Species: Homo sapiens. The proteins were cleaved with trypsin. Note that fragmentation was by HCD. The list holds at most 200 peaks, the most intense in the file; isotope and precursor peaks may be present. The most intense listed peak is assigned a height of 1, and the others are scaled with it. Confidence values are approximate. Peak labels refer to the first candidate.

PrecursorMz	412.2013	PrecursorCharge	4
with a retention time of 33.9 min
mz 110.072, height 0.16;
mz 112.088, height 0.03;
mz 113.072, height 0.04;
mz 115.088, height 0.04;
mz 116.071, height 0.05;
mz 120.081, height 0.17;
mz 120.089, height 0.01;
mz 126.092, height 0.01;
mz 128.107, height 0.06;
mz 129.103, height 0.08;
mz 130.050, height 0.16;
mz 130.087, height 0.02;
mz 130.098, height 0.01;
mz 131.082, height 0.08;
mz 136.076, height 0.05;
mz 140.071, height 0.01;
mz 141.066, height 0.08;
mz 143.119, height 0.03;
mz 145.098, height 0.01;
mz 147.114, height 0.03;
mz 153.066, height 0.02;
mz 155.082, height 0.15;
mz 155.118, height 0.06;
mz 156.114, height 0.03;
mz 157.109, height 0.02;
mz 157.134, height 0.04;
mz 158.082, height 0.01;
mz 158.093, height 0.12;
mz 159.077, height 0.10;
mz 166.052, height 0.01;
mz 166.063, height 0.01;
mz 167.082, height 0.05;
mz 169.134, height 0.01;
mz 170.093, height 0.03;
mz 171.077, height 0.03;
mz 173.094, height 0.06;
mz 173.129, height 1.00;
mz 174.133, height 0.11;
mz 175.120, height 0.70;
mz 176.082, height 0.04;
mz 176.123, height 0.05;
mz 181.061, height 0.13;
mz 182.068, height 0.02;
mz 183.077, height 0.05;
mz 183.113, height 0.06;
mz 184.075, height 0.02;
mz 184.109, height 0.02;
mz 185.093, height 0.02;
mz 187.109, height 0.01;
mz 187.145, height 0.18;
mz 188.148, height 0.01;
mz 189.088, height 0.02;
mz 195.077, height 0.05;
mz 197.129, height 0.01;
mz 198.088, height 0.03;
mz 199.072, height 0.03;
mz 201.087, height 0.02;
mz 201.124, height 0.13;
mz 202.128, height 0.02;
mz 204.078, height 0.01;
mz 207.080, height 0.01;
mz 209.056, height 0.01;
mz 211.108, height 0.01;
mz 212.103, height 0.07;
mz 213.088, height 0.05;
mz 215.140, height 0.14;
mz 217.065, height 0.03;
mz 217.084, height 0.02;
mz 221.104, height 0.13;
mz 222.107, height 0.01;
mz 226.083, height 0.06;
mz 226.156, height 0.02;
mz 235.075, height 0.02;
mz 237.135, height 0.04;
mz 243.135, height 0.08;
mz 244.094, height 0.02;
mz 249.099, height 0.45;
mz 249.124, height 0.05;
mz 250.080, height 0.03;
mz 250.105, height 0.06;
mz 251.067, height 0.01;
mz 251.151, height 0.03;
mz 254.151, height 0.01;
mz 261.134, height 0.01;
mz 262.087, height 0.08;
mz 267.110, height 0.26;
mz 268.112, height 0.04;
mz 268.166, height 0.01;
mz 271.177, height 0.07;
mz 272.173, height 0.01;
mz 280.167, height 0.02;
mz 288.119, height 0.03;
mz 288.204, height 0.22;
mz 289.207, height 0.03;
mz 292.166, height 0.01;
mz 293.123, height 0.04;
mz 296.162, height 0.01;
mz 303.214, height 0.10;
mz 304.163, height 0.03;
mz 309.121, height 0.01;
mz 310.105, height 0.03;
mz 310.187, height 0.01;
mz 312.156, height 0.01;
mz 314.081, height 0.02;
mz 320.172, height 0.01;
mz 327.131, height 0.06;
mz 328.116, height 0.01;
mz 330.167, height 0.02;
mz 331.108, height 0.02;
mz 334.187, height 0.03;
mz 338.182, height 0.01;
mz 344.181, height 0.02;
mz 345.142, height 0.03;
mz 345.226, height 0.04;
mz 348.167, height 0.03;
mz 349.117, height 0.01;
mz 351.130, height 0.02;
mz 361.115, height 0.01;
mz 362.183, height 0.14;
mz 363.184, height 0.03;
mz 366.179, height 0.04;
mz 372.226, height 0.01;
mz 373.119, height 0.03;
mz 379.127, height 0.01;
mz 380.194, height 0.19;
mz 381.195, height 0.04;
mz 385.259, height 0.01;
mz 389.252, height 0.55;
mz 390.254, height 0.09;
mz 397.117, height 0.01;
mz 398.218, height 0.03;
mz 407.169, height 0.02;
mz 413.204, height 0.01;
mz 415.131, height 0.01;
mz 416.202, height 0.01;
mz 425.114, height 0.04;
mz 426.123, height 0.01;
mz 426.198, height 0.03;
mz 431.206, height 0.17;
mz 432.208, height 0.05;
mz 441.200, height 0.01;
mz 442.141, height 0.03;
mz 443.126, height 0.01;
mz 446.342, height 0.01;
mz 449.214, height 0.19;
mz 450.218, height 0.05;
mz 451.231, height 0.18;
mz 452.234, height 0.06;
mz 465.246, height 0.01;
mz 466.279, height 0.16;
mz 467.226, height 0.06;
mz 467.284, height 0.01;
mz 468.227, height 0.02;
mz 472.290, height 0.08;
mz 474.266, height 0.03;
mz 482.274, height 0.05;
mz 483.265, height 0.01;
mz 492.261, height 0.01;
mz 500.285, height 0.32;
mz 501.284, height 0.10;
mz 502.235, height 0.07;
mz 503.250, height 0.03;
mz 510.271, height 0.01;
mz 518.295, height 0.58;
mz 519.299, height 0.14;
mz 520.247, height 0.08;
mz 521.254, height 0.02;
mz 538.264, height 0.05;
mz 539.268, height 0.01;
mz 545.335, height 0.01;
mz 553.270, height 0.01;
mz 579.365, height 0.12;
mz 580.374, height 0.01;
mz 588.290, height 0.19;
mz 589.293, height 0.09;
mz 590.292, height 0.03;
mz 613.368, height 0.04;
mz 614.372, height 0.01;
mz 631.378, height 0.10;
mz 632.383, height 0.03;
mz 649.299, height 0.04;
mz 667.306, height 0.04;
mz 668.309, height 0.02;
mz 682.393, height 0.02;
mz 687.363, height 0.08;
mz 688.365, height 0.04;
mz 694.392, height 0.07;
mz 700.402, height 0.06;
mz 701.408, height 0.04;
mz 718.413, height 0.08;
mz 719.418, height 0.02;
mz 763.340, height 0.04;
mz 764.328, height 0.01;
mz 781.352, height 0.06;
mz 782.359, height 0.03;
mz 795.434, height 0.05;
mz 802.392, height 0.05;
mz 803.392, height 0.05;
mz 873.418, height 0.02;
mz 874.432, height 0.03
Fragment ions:
ion	m/z
y1	175.120
y2	288.204
y3	389.252
y4	518.295
y5	631.378
y6	718.413
b2	267.110
b3	380.194
b4	467.226
b5	538.264
b6	667.306
b7	781.352
y1-H2O	157.109
y1-NH3	158.093
y2-NH3	271.177
y3-NH3	372.226
y4-H2O	500.285
y5-H2O	613.368
y6-H2O	700.402
b2-H2O	249.099
b3-H2O	362.183
b4-H2O	449.214
b6-H2O	649.299
b7-H2O	763.340
b7-NH3	764.328
a5	510.271
int SA-CO	131.082
int SA-H2O	141.066
int SA	159.077
int AE-CO	173.094
int IS-CO	173.129
int AE-H2O	183.077
int IS-H2O	183.113
int TL-CO	187.145
int TL-H2O	197.129
int AE	201.087
int IS	201.124
int M[Oxidation]S-CO	207.080
int TL	215.140
int M[Oxidation]S-H2O	217.065
int EN-H2O	226.083
int M[Oxidation]S	235.075
int LE	243.135
int EN	244.094
int HI	251.151
int NM[Oxidation]	262.087
int SAE	288.119
int SLE-H2O	312.156
int HIS-H2O	320.172
int SLE	330.167
int NM[Oxidation]S-H2O	331.108
int HIS	338.182
int LET	344.181
int NM[Oxidation]S	349.117
immonium H	110.072
immonium R-NH3	112.088
int IS-CO 13C	174.133
y1 13C	176.123
int TL-CO 13C	188.148
int IS 13C	202.128
b2-H2O 13C	250.105
b2 13C	268.112
y2 13C	289.207
b3-H2O 13C	363.184
b3 13C	381.195
y3 13C	390.254
b4-H2O 13C	450.218
b4 13C	468.227
y4-H2O 13C	501.284
y4 13C	519.299
b5 13C	539.268
y5-H2O 13C	614.372
y5 13C	632.383
b6 13C	668.309
y6-H2O 13C	701.408
y6 13C	719.418
b7 13C	782.359
Leading candidate: EHISAENM[Oxidation]SLETLR
Estimated confidence: 0.99
Molecular formula: C67H112N20O26S | Mass error: -1.0 ppm | Bond coverage: 12 of 13 | Taxon: Homo sapiens | Neutral mass: 1644.776 Da